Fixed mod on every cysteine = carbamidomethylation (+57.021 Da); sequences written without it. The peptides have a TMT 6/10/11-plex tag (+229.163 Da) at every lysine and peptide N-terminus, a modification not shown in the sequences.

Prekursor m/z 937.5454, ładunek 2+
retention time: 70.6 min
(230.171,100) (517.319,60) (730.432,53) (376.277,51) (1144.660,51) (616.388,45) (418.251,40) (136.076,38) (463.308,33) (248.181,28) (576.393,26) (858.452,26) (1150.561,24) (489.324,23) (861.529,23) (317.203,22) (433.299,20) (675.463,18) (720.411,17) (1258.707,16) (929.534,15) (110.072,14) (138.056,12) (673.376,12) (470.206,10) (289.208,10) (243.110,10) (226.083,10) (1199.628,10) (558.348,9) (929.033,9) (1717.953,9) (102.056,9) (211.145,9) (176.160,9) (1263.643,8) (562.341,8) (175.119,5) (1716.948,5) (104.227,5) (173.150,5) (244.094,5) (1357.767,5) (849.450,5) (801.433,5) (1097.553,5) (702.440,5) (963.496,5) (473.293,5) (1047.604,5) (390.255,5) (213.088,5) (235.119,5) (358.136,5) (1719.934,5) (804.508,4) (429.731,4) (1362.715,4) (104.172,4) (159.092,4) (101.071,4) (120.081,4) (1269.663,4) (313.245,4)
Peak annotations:
376.277 → y1 +K
463.308 → y2 +S
576.393 → y3 +I
675.463 → y4 +V
804.508 → y5 +E
861.529 → y6 +G
1047.604 → y7 +W
1144.660 → y8 +P
1258.707 → y9 +N
1357.767 → y10 +V
317.203 → b1 +S
418.251 → b2 +T
517.319 → b3 +V
616.388 → b4 +V
730.432 → b5 +N
1199.628 → b9
720.411 → y11-NH3++
289.208 → a1
390.255 → a2
489.324 → a3
702.440 → a5
929.033 → parent-NH3++
470.206 → int PWGE
102.056 → imm. E
159.092 → imm. W
230.171 → tag ion
929.534 → parent-NH3++ isotope
Likeliest peptide: STVVNPWGEVISK, 99%
Molecular formula: C80[13C]8H142N18[15N]2O24; Backbone bonds with an ion: 12 of 12; Organism: Oreochromis niloticus; Measured neutral mass: 1873.076 Da; Cleavage: one end was not made by the enzyme

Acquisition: organism=Oreochromis niloticus niloticus. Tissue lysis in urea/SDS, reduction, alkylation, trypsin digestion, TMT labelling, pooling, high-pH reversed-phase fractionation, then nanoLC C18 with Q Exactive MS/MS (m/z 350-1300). For digestion, trypsin was used. Instrument: Q Exactive; fragmentation: HCD.